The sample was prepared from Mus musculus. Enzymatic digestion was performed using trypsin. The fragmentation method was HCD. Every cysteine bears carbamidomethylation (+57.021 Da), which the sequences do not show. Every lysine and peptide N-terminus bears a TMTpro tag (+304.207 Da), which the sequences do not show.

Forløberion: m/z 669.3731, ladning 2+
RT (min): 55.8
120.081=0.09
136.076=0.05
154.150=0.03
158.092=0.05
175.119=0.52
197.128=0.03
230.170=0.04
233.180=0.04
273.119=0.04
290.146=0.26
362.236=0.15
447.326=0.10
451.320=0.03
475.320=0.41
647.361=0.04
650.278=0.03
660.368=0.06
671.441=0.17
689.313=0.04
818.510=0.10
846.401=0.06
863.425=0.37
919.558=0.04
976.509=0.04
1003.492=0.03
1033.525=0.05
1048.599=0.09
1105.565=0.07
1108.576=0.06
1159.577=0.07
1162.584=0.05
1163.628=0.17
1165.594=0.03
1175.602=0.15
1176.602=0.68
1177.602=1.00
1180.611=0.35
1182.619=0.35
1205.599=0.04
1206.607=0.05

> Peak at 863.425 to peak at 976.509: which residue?
It works out to 113.084, which fits leucine or isoleucine (L/I) (residue mass 113.084).

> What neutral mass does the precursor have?
With 1.00728 as the proton mass, (m/z − 1.00728) × 2 = 1336.732 Da.

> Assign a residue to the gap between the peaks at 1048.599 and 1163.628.
With a residue mass of 115.027, aspartate (D) matches the gap of 115.029.

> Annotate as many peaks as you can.
- Imm-F, 120.08
- y1-NH3, 158.09
- y1, 175.12
- internal-PV, 197.13
- y2-NH3, 273.12
- y2, 290.15
- b1, 362.24
- a2, 447.33
- b2, 475.32
- y5-NH3, 650.28
- prec-H2O(2+), 660.37
- b4, 671.44
- internal-PVFTED, 689.31
- b5, 818.51
- y7-NH3, 846.40
- y7, 863.43
- b6, 919.56
- y8, 976.51
- b7, 1048.60
- b8, 1163.63

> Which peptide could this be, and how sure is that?
1. GIPVFTEDR - 99%

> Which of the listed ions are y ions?
y1, y2, y7 and y8.

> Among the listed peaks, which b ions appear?
b1, b2, b4, b5, b6, b7 and b8.

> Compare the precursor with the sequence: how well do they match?
The error is +0.4 ppm relative to the theoretical m/z of 669.3729.